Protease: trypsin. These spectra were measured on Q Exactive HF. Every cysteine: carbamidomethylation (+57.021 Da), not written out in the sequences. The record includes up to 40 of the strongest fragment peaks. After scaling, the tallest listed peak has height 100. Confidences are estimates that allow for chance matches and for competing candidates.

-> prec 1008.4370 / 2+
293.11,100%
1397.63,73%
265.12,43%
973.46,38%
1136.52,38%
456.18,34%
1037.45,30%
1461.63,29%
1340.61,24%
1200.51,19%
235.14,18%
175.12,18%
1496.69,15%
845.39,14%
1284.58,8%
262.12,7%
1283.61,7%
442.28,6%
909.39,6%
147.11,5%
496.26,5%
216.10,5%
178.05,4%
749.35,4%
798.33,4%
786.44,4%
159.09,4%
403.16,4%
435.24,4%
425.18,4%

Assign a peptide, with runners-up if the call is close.
YEYVGGFYGACNEALM(ox)R 0.99

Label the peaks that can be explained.
175.12  y1
262.12  internal GGF
265.12  a2
293.11  b2
425.18  internal GGFY
435.24  y3
442.28  y4-CH4SO
456.18  b3
749.35  y6
845.39  y7-CH4SO
909.39  y7
973.46  y9-CH4SO
1037.45  y9
1136.52  y10-CH4SO
1200.51  y10
1340.61  y12-CH4SO
1397.63  y13-CH4SO
1461.63  y13
1496.69  y14-CH4SO

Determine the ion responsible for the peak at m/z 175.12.
The identity of the m/z 175.12 peak is y1: the last residue (R), charge 1+.

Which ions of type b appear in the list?
b2 and b3.

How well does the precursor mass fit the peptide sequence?
Calculated m/z: 1008.4349; error: +2.0 ppm.